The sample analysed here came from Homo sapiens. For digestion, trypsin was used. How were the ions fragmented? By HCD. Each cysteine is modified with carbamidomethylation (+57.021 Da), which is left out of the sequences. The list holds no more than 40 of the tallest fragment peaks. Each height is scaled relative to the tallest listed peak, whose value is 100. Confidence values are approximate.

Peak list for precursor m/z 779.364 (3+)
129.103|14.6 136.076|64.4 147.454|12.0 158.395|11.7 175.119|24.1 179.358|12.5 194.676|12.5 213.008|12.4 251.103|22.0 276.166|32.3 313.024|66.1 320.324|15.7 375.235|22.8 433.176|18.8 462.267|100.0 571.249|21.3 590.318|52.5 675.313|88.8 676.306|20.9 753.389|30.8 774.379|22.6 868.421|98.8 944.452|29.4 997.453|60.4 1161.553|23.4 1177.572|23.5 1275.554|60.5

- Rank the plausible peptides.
  NKVDSMVSTVDYEDYQSVTR (almost certain, 98%)

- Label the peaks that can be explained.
  462.27 y4
868.42 y7
675.31 b6
136.08 immonium Y
1275.55 y10
997.45 y8
276.17 y2
753.39 y6
944.45 b9-H2O
175.12 y1
375.24 y3
774.38 b7
433.18 int VDSM

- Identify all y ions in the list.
  y1, y2, y3, y4, y6, y7, y8 and y10.